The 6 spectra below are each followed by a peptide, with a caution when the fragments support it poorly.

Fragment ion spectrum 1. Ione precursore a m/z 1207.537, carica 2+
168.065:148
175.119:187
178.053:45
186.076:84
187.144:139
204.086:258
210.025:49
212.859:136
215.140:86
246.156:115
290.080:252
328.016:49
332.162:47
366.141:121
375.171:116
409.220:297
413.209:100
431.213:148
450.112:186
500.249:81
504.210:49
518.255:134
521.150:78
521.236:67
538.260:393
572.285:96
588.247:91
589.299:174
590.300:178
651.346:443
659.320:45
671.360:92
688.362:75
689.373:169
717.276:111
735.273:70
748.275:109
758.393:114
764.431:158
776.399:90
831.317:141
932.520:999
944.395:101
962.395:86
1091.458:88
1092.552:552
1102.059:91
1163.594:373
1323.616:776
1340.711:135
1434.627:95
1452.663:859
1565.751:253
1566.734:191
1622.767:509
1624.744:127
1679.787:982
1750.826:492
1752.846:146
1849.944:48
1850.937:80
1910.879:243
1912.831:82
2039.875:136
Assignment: TLC[Carbamidomethyl]EC[Carbamidomethyl]AGGLEC[Carbamidomethyl]AC[Carbamidomethyl]PALLEYAR
Reliability: very high, 99%
Explained intensity: 72%
Protein match: von Willebrand factor (VWF, P04275)
Organism: Homo sapiens
Neutral mass: 2413.059 Da
Peak labels:
175.119 y1
187.144 a2
215.140 b2
246.156 y2
290.080 internal C[Carbamidomethyl]E
375.171 b3
409.220 y3
450.112 internal C[Carbamidomethyl]EC[Carbamidomethyl]
504.210 b4
521.150 internal C[Carbamidomethyl]EC[Carbamidomethyl]A
521.236 y4-NH3
538.260 y4
651.346 y5
717.276 b6-H2O
735.273 b6
764.431 y6
831.317 b8-H2O
932.520 y8
944.395 b9-H2O
962.395 b9
1091.458 b10
1092.552 y9
1163.594 y10
1323.616 y11
1452.663 y12
1565.751 y13
1622.767 y14
1679.787 y15
1750.826 y16
1910.879 y17
2039.875 y18

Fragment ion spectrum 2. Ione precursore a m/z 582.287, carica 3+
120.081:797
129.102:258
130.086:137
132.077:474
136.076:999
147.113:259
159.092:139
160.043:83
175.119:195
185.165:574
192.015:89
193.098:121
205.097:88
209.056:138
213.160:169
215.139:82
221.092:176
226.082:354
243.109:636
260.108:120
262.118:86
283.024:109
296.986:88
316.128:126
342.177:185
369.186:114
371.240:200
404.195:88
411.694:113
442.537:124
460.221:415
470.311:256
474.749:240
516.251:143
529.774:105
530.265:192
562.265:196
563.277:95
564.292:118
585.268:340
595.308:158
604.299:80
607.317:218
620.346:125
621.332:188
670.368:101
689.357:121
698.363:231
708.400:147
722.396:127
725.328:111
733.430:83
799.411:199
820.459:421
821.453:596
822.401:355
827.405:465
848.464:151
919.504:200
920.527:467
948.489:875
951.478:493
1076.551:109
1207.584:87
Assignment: YGFGLMQPEHDVPVR
Reliability: very high, 99%
Explained intensity: 31%
Protein match: Prostacyclin synthase (PTGIS, Q16647)
Organism: Homo sapiens
Neutral mass: 1743.839 Da
Peak labels:
120.081 immonium F
136.076 immonium Y
175.119 y1
193.098 a2
221.092 b2
262.118 internal GFG
371.240 y3
470.311 y4
474.749 y8 2+
529.774 y9-H2O 2+
530.265 y9-NH3 2+
604.299 y10 2+
689.357 y12 2+
722.396 y6
948.489 y8
1076.551 y9
1207.584 y10

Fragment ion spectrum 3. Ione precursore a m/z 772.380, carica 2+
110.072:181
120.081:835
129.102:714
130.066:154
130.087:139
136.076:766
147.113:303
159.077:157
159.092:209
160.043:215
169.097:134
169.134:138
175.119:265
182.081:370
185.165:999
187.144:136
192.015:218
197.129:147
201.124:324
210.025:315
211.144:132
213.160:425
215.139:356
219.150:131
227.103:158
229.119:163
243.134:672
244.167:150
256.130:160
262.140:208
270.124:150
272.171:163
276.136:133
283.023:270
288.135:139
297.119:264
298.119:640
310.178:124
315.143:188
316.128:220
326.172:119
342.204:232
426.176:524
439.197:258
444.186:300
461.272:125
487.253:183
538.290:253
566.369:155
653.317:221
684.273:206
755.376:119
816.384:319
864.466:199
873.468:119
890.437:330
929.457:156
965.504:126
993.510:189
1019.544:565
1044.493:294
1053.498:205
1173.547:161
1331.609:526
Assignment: VLGTEDLYDYIDK
Reliability: very high, 99%
Explained intensity: 31%
Protein match: Casein kinase II subunit alpha (CSNK2A1, P68400)
Organism: Homo sapiens
Neutral mass: 1542.745 Da
Peak labels:
129.102 y1-H2O
130.087 y1-NH3
136.076 immonium Y
147.113 y1
185.165 a2
213.160 b2
262.140 y2
538.290 y4
653.317 y5
816.384 y6
929.457 y7
1044.493 y8
1173.547 y9
1331.609 y11

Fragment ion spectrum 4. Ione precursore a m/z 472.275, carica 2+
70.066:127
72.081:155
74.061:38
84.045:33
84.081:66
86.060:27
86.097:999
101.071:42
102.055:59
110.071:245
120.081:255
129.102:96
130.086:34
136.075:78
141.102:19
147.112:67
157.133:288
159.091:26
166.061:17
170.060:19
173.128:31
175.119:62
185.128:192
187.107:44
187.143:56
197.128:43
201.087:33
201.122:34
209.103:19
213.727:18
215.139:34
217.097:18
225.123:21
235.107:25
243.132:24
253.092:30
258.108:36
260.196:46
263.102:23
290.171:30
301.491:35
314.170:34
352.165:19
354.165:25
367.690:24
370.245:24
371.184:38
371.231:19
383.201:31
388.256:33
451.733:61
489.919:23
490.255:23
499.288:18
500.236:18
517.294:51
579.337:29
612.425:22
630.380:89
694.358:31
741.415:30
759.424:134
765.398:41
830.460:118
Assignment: ALEEQLLK
Reliability: high, 90%
Explained intensity: 52%
Protein match: Cysteine-rich hydrophobic domain-containing protein 2 (CHIC2, Q9UKJ5)
Organism: Homo sapiens
Neutral mass: 942.535 Da
Peak labels:
84.045 immonium E-H2O
84.081 immonium K-NH3
86.097 immonium L/I
101.071 immonium Q
102.055 immonium E
129.102 y1-H2O
130.086 y1-NH3
147.112 y1
157.133 a2
185.128 b2
215.139 internal LE-CO
225.123 internal LE-H2O
243.132 internal LE
258.108 internal EQ
260.196 y2
314.170 b3
500.236 internal LEEQ
630.380 y5
741.415 y6-H2O
759.424 y6

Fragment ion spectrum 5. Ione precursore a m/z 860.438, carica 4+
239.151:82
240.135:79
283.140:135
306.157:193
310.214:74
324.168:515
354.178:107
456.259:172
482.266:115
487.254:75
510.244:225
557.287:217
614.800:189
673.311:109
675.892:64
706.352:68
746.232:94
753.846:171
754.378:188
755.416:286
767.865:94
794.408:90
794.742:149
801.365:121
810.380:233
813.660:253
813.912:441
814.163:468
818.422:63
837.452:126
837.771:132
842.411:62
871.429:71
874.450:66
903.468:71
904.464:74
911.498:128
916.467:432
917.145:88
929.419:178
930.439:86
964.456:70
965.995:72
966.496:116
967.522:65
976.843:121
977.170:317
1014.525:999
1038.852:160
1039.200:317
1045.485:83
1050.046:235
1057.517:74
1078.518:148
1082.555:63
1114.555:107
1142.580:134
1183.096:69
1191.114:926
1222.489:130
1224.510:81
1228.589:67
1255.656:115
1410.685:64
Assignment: no confident match
Neutral mass: 3437.723 Da

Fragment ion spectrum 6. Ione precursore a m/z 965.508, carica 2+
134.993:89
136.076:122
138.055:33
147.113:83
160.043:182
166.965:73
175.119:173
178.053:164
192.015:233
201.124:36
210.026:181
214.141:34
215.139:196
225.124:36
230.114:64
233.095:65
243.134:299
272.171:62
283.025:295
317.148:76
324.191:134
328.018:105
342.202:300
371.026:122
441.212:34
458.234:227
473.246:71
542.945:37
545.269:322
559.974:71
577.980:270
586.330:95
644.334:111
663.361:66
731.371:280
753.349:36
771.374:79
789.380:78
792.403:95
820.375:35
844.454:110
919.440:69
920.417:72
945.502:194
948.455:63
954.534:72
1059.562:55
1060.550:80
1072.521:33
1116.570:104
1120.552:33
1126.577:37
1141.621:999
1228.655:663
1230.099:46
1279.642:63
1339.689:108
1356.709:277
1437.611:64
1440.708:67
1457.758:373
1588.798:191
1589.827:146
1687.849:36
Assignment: not identified
Neutral mass: 1929.001 Da

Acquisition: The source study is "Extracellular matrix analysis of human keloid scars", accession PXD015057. This sample is of Homo sapiens origin. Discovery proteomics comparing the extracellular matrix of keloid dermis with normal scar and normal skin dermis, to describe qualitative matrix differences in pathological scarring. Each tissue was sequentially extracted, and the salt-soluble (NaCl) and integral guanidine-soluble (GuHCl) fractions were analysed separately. The proteins were cleaved with trypsin. The instrument was Q Exactive.